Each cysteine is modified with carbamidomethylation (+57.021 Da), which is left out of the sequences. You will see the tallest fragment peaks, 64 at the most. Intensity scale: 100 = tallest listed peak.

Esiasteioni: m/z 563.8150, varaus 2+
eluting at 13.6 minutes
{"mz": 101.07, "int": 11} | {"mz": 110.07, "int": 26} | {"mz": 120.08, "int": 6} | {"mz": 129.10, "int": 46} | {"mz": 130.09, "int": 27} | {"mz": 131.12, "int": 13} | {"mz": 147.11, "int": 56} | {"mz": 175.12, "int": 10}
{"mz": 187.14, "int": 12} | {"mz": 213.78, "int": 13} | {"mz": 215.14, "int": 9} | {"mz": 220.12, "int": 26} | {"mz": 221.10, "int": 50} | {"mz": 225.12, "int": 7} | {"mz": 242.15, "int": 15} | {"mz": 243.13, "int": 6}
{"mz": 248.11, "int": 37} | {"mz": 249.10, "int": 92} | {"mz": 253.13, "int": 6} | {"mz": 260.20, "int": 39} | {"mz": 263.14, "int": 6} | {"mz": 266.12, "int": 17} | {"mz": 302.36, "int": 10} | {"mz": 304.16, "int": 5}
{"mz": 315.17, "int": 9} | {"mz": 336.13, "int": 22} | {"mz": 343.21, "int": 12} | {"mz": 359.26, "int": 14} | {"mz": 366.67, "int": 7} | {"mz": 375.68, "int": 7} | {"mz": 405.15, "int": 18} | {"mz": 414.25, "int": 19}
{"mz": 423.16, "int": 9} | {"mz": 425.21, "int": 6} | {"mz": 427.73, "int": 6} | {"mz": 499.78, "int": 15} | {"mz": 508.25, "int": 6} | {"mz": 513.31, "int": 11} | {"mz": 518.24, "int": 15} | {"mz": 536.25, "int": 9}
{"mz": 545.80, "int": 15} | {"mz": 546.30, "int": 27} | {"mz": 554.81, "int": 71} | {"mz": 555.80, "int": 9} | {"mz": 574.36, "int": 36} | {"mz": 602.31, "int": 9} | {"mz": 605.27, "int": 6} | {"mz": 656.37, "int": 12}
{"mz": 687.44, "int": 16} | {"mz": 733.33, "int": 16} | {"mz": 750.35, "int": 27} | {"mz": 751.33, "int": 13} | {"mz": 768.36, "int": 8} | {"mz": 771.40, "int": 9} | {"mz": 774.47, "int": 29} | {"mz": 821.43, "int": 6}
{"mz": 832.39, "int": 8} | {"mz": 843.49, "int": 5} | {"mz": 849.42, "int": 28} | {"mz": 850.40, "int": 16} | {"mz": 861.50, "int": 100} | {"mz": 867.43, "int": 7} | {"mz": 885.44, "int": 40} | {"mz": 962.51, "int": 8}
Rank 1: QHSSISQVIK (confident, 99%)
Modifications: none
Monoisotopic mass: 1125.6142 Da
Error: +1.1 ppm
Backbone bonds with an ion: 8 of 9
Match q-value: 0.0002
Neutral mass: 1125.615 Da
Termini: one end was not made by the enzyme
Stretches of unproven order: S6-Q7
Assigned peaks:
{"mz": 101.07, "int": 11} [a1] | {"mz": 110.07, "int": 26} [imm. H] | {"mz": 120.08, "int": 6} [?] | {"mz": 129.10, "int": 46} [y1-H2O] | {"mz": 130.09, "int": 27} [y1-NH3] | {"mz": 131.12, "int": 13} [?] | {"mz": 147.11, "int": 56} [y1] | {"mz": 175.12, "int": 10} [?]
{"mz": 187.14, "int": 12} [?] | {"mz": 213.78, "int": 13} [?] | {"mz": 215.14, "int": 9} [?] | {"mz": 220.12, "int": 26} [?] | {"mz": 221.10, "int": 50} [?] | {"mz": 225.12, "int": 7} [?] | {"mz": 242.15, "int": 15} [?] | {"mz": 243.13, "int": 6} [?]
{"mz": 248.11, "int": 37} [b2-H2O] | {"mz": 249.10, "int": 92} [b2-NH3] | {"mz": 253.13, "int": 6} [?] | {"mz": 260.20, "int": 39} [y2] | {"mz": 263.14, "int": 6} [?] | {"mz": 266.12, "int": 17} [b2] | {"mz": 302.36, "int": 10} [?] | {"mz": 304.16, "int": 5} [?]
{"mz": 315.17, "int": 9} [int. SQV] | {"mz": 336.13, "int": 22} [b3-NH3] | {"mz": 343.21, "int": 12} [?] | {"mz": 359.26, "int": 14} [y3] | {"mz": 366.67, "int": 7} [?] | {"mz": 375.68, "int": 7} [b7-H2O++] | {"mz": 405.15, "int": 18} [?] | {"mz": 414.25, "int": 19} [?]
{"mz": 423.16, "int": 9} [b4-NH3] | {"mz": 425.21, "int": 6} [b8-H2O++] | {"mz": 427.73, "int": 6} [?] | {"mz": 499.78, "int": 15} [y9++] | {"mz": 508.25, "int": 6} [?] | {"mz": 513.31, "int": 11} [?] | {"mz": 518.24, "int": 15} [?] | {"mz": 536.25, "int": 9} [b5-NH3]
{"mz": 545.80, "int": 15} [?] | {"mz": 546.30, "int": 27} [?] | {"mz": 554.81, "int": 71} [precursor-H2O++] | {"mz": 555.80, "int": 9} [?] | {"mz": 574.36, "int": 36} [y5] | {"mz": 602.31, "int": 9} [?] | {"mz": 605.27, "int": 6} [?] | {"mz": 656.37, "int": 12} [?]
{"mz": 687.44, "int": 16} [y6] | {"mz": 733.33, "int": 16} [?] | {"mz": 750.35, "int": 27} [b7-H2O] | {"mz": 751.33, "int": 13} [b7-NH3] | {"mz": 768.36, "int": 8} [b7] | {"mz": 771.40, "int": 9} [?] | {"mz": 774.47, "int": 29} [y7] | {"mz": 821.43, "int": 6} [?]
{"mz": 832.39, "int": 8} [?] | {"mz": 843.49, "int": 5} [y8-H2O] | {"mz": 849.42, "int": 28} [b8-H2O] | {"mz": 850.40, "int": 16} [b8-NH3] | {"mz": 861.50, "int": 100} [y8] | {"mz": 867.43, "int": 7} [b8] | {"mz": 885.44, "int": 40} [?] | {"mz": 962.51, "int": 8} [b9-H2O]

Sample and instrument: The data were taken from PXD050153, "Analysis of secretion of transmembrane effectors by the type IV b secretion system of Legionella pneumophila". Derived from Legionella pneumophila. The digestion used trypsin. Tandem mass spectra were obtained on Q Exactive by means of HCD fragmentation.